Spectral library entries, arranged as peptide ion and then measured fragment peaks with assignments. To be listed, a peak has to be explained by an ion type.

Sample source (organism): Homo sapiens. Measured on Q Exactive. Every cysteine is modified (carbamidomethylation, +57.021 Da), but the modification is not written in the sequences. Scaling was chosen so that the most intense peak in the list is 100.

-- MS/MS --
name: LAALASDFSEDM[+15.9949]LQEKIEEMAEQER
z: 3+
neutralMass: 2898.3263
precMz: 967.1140
Peak m/z|height|ion
256.165|100.0|b3
327.202|26.5|int. AALA
341.255|18.1|a4
369.249|13.1|b4
412.291|7.2|a5
432.220|6.1|y3
440.290|7.2|b5
561.265|5.5|y4
632.302|10.4|y5
763.338|10.1|y6
890.415|12.2|y14++
892.385|9.6|y7
947.934|5.4|y15++
1012.453|7.4|y16++
1021.426|15.8|y8
1055.968|15.9|y17++
1097.501|6.8|y18-CH4SO++
1129.502|17.4|y18++
1134.511|12.2|y9
1155.016|7.0|y19-CH4SO++
1187.016|12.8|y19++
1198.536|17.4|y20-CH4SO++
1230.536|45.8|y20++
1234.057|18.1|y21-CH4SO++
1257.042|4.6|y21-H2O++
1262.604|7.8|y10
1266.059|41.2|y21++
1322.592|10.2|y22++
1358.116|7.5|y23++
1391.649|5.3|y11
1519.698|5.4|y12
Match probability: 99%